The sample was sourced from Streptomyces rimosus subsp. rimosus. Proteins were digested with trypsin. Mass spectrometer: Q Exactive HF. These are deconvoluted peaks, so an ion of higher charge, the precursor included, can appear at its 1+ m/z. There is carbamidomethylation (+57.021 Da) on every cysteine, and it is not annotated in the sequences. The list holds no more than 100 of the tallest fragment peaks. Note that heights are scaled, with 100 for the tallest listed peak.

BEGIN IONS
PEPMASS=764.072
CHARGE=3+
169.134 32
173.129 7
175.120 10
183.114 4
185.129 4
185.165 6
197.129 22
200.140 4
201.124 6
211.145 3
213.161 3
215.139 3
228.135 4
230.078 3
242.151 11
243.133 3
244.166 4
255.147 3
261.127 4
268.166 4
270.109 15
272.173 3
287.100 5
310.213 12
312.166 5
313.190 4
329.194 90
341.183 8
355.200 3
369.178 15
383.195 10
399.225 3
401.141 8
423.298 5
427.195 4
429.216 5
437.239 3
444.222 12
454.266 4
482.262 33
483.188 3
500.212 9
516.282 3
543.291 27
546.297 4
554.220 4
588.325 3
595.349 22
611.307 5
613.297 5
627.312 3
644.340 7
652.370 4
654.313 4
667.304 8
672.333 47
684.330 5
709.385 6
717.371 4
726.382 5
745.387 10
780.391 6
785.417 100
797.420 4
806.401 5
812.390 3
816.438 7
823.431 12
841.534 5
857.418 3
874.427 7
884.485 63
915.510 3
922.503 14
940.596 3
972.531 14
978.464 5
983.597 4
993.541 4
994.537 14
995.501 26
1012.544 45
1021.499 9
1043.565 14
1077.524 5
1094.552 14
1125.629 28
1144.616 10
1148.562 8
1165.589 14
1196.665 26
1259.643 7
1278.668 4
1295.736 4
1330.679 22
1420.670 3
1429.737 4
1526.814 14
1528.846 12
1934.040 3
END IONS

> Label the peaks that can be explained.
y1+ 175.120
y2+ 272.173
y3+ 329.194
y4+ 444.222
y5+ 543.291
y6+ 672.333
y7+ 785.417
y8+ 884.485
y9+ 1012.544
y10+ 1125.629
y11+ 1196.665
y12+ 1295.736
b3+ 270.109
b4+ 369.178
b5+ 482.262
b6+ 595.349
b7+ 709.385
b11+ 1094.552
b12+ 1165.589
b13+ 1278.668
y2-NH3+ 255.147
y3-NH3+ 312.166
y4-NH3+ 427.195
y9-H2O+ 994.537
b8-H2O+ 806.401
b10-NH3+ 978.464
b11-NH3+ 1077.524
b12-NH3+ 1148.562
a4+ 341.183
a5+ 454.266
int PV-CO 169.134
int AL 185.129
int VL-CO 185.165
int PV 197.129
int IN-CO 200.140
int VL 213.161
int IE-CO 215.139
int IN 228.135
int ND 230.078
int LQ 242.151
int IE 243.133
int NDG 287.100
int PVL 310.213
int ALQ 313.190
int NDGN 401.141
int PVLI 423.298
int PVLIND 652.370

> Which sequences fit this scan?
GDPVLINDGNVALQVIEVDGPR - very high

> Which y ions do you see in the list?
y1, y2, y3, y4, y5, y6, y7, y8, y9, y10, y11 and y12.

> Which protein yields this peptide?
Pyruvate kinase (pyk1, A0ABY3YYB1), residues 118 to 139.

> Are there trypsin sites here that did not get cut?
No site was missed.